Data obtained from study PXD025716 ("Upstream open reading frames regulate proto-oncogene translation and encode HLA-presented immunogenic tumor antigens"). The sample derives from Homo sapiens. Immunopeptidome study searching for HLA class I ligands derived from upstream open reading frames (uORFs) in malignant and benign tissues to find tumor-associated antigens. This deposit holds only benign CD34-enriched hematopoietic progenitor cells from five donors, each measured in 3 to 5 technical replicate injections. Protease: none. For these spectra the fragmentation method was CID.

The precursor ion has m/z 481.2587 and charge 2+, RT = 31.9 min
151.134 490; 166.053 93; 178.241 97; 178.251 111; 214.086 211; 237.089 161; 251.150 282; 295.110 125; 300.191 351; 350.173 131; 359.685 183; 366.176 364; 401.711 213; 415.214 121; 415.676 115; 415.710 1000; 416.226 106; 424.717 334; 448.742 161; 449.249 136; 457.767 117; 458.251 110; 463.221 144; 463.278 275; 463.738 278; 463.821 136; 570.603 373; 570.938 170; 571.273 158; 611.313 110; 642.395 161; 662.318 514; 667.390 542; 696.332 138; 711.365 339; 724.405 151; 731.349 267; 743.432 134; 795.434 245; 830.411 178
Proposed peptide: LHDVEHVL - 0.99
Modifications: none
Formula: C43H68N12O13
Theoretical neutral mass: 960.5029 Da
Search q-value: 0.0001
Protein: Prefoldin subunit 5 (PFDN5, Q99471)
Location: 76-83
Species: Homo sapiens
Residues the ladder does not order: V4-H6
Peak assignments:
151.134 490 <n/a>; 166.053 93 <n/a>; 178.241 97 <n/a>; 178.251 111 <n/a>; 214.086 211 <n/a>; 237.089 161 <n/a>; 251.150 282 <b2>; 295.110 125 <n/a>; 300.191 351 <n/a>; 350.173 131 <n/a>; 359.685 183 <n/a>; 366.176 364 <b3>; 401.711 213 <n/a>; 415.214 121 <n/a>; 415.676 115 <n/a>; 415.710 1000 <b7^2+>; 416.226 106 <n/a>; 424.717 334 <y7^2+>; 448.742 161 <n/a>; 449.249 136 <n/a>; 457.767 117 <n/a>; 458.251 110 <n/a>; 463.221 144 <n/a>; 463.278 275 <n/a>; 463.738 278 <n/a>; 463.821 136 <n/a>; 570.603 373 <n/a>; 570.938 170 <n/a>; 571.273 158 <n/a>; 611.313 110 <n/a>; 642.395 161 <n/a>; 662.318 514 <n/a>; 667.390 542 <n/a>; 696.332 138 <n/a>; 711.365 339 <y6>; 724.405 151 <n/a>; 731.349 267 <b6>; 743.432 134 <n/a>; 795.434 245 <n/a>; 830.411 178 <b7>